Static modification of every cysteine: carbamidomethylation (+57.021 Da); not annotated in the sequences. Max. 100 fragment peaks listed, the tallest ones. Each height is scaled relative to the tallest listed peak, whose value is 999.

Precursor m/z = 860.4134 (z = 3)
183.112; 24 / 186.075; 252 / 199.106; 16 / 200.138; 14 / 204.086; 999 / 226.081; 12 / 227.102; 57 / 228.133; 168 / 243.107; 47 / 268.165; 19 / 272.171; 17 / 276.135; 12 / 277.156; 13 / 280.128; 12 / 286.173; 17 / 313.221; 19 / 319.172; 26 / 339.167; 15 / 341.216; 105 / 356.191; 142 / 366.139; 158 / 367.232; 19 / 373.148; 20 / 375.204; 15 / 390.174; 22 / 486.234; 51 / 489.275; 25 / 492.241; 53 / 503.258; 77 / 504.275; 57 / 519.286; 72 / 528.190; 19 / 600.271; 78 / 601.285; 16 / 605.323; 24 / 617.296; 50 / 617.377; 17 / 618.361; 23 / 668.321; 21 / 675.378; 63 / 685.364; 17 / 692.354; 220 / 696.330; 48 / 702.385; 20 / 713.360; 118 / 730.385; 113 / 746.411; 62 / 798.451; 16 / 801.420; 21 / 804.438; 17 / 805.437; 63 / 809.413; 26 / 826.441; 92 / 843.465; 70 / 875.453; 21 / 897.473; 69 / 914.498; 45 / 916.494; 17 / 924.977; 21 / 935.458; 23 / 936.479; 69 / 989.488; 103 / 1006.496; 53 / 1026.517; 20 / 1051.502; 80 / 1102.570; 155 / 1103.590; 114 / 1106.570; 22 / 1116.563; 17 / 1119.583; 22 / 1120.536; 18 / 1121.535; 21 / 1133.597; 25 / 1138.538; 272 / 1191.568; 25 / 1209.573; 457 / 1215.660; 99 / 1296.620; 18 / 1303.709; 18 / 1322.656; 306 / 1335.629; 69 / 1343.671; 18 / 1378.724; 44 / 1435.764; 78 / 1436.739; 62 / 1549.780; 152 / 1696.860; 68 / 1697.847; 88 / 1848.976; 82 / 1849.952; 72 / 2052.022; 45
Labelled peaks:
204.09: ox HexNAc
186.08: ox HexNAc-H2O
228.13: b2
366.14: ox HexHexNAc
356.19: b3
713.36: b6-NH3
730.39: b6
341.22: int(NLL)
826.44: b7-NH3
600.27: b5-NH3
503.26: b4
843.47: b7
897.47: b8-NH3
1006.50: y9
486.23: b4-NH3
617.30: b5
243.11: int(NQ)
2052.02: Y1
914.50: b8
489.28: y4
935.46: y8
1119.58: y10
390.17: int(NQF)
924.98: Y0++
702.39: a6
1026.52: Y1++
528.19: ox Hex2HexNAc
1343.67: b12-NH3
1116.56: b10
339.17: b3-NH3
200.14: a2
276.14: int(QF)
Leading candidate: LNQFNLLASDMISLN(+730.26)R
Certainty: fairly confident
PTMs: an N-glycan of composition HexNAc2Hex2 on N15 | Share of listed intensity explained: 45% | Neutral mass: 2578.218 Da

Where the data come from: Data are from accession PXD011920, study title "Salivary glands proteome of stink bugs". The sample: material: salivary glands (mature females); extract: soluble protein, trypsin digest. Proteins were digested with trypsin. Measurements were performed with Q Exactive Plus as the instrument.